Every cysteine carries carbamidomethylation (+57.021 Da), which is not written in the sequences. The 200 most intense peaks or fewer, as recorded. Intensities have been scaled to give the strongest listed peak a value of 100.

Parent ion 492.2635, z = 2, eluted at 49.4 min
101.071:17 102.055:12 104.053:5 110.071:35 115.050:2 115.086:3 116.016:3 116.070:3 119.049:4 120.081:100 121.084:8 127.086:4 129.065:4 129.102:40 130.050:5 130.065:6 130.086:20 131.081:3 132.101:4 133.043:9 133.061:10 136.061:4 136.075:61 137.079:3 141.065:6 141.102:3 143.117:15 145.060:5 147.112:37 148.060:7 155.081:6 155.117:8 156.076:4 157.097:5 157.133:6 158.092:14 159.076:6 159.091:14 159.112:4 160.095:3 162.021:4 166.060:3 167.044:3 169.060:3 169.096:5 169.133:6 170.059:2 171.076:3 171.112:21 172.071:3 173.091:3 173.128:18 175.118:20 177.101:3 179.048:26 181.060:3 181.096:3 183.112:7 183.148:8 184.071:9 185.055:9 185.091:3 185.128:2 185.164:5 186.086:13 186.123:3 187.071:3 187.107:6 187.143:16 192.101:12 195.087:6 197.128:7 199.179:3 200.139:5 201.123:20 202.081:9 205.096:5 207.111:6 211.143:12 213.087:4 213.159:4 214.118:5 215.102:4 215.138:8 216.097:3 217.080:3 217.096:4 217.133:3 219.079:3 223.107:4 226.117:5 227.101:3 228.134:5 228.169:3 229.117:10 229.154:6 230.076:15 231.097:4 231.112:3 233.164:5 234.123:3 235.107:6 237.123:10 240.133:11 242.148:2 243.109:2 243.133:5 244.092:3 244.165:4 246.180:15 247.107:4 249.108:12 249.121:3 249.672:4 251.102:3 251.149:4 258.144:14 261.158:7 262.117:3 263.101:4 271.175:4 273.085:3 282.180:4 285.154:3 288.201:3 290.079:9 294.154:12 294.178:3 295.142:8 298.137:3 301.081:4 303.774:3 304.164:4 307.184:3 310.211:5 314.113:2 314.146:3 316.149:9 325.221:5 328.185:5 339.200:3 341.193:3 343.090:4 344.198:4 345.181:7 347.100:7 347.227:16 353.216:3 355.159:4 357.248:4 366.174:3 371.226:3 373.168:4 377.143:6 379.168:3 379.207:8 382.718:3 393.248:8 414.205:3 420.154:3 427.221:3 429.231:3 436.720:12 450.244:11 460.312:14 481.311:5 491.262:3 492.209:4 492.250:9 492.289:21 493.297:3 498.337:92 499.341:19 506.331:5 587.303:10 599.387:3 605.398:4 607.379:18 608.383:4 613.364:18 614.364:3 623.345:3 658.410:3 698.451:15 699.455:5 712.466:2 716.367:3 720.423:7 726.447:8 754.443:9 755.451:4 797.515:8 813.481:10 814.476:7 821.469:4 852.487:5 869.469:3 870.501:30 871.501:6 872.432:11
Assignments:
m/z 120.081: immonium F
m/z 121.084: immonium F+i
m/z 129.102: y1-H2O
m/z 130.086: y1-NH3
m/z 147.112: y1
m/z 202.081: a2
m/z 228.169: y2-H2O
m/z 229.154: y2-NH3
m/z 230.076: b2
m/z 246.180: y2
m/z 347.227: y3
m/z 377.143: b3
m/z 460.312: y4
m/z 607.379: y5
m/z 608.383: y5+i
m/z 754.443: y6
m/z 755.451: y6+i
m/z 869.469: y7
Sequence: NDFFLTVK
Estimated probability: 0.99
Modified residues: none | Formula: C47H70N10O13 | Precursor mass error: +0.1 ppm | Explained intensity: 20% | Bonds covered: 7 of 7 | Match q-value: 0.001 | Measured neutral mass: 982.512 Da

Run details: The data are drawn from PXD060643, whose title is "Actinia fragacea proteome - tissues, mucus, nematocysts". The biological source of the sample is Actinia fragacea. Recorded for this sample: extract: SDT buffer protein extract, trypsin digest. Digestion of the proteins employed trypsin. The mass spectrometer was Q Exactive HF.